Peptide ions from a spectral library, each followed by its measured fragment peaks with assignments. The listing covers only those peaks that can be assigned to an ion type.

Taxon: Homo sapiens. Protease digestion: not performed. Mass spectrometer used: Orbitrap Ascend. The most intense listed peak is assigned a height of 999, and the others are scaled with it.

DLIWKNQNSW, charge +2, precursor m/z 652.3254
159.092 210 immonium W
201.124 999 a2+
205.097 187 y1+
229.118 309 b2+
243.109 53 int(NQ)
272.175 33 int(IW-CO)
292.129 207 y2+
300.171 44 int(IW)
315.182 57 int(WK)
342.203 152 b3+
444.184 46 int(NQNS)
528.282 64 b4+
529.755 44 y8-NH3++
538.269 57 y8++
631.246 39 y5-NH3+
648.274 57 y5+
758.359 81 y6-H2O+
759.347 103 y6-NH3+
770.421 34 b6+
776.369 342 y6+
898.477 47 b7+
944.440 113 y7-H2O+
945.424 354 y7-NH3+
962.450 956 y7+
1012.517 54 b8+
1058.504 134 y8-NH3+
1075.529 225 y8+
1099.556 32 b9+
Estimated confidence: secure, 99%

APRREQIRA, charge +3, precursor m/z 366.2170
241.153 17 b4++
246.156 12 y2+
305.674 15 b5++
359.240 18 y3+
360.213 11 parent-H2O+++
369.704 18 b6++
487.300 18 y4+
616.342 15 y5+
823.490 34 a7+
851.484 15 b7+
911.515 74 y7-NH3+
1008.570 523 y8-NH3+
1025.596 897 y8+
1096.633 999 parent+
Estimated confidence: secure, 99%

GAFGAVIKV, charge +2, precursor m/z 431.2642
120.081 999 immonium F
246.181 230 y2+
359.265 141 y3+
458.332 72 y4+
529.369 82 y5+
586.393 390 y6+
733.461 157 y7+
Estimated confidence: secure, 99%

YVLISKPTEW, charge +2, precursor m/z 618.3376
136.076 448 immonium Y
159.092 34 immonium W
198.124 16 int(SK-H2O)
199.181 99 int(LI-CO)
201.123 25 int(IS)
205.097 62 y1+
216.135 131 int(SK)
227.175 25 int(LI)
235.144 999 a2+
263.139 379 b2+
310.141 30 int(PTE-H2O)
314.207 23 int(LIS)
316.129 45 y2-H2O+
328.150 43 int(PTE)
376.224 157 b3+
442.303 24 int(LISK)
514.234 32 y4-H2O+
532.241 389 y4+
660.335 90 y5+
729.357 24 y6-H2O+
747.368 471 y6+
860.451 353 y7+
973.537 783 y8+
1031.577 44 b9+
Estimated confidence: secure, 99%

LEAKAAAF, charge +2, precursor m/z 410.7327
120.081 999 immonium F
166.086 648 y1+
215.139 962 a2+
243.135 286 b2+
507.293 187 y5+
578.331 732 y6+
655.381 162 b7+
707.375 370 y7+
Estimated confidence: probable, 95%